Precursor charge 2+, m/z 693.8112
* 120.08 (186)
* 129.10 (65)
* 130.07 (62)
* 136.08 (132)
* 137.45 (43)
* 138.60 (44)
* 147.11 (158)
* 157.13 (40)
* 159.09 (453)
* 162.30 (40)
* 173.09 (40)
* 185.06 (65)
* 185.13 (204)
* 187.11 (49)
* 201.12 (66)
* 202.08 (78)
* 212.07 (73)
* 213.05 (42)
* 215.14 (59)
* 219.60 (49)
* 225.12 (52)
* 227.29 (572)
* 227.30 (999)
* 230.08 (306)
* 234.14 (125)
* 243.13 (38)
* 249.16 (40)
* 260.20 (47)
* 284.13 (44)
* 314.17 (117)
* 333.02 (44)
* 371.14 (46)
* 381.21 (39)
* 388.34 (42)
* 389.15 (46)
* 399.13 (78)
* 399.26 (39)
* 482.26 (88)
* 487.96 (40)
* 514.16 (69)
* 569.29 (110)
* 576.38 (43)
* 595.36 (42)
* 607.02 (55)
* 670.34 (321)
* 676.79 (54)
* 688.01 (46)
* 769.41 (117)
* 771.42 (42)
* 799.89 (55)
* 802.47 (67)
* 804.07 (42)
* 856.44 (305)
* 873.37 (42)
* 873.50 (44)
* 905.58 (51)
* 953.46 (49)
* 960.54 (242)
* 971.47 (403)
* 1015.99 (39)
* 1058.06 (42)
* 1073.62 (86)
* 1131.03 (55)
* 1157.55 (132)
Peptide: DNWDSVTSTFSK (prob. 0.99)
Chemical formula: C60H87N15O23 | Precursor mass error: -1.5 ppm | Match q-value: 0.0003 | Protein: Apolipoprotein A-I (APOA1, P02647) | Position in protein: 72-83 | Species: Homo sapiens | Measured neutral mass: 1385.608 Da | Termini: one end was not made by the enzyme | Stretches of unproven order: D1-N2
Fragment matches: 120.08 [immonium F], 129.10 [y_1-H2O], 147.11 [y_1], 159.09 [immonium W], 187.11 [int. SV], 201.12 [int. VT], 202.08 [a_2], 212.07 [b_2-H2O], 213.05 [b_2-NH3], 230.08 [b_2], 234.14 [y_2], 371.14 [int. WDS-H2O], 381.21 [y_3], 389.15 [int. WDS], 399.13 [b_3-NH3], 482.26 [y_4], 514.16 [b_4-NH3], 569.29 [y_5], 670.34 [y_6], 769.41 [y_7], 856.44 [y_8], 953.46 [y_9-H2O], 971.47 [y_9], 1157.55 [y_10]

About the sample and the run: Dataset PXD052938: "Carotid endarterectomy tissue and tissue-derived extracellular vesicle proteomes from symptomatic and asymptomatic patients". Sample organism: Homo sapiens. Cleaved with trypsin. Note that the data were acquired on Orbitrap Exploris 480 with HCD fragmentation.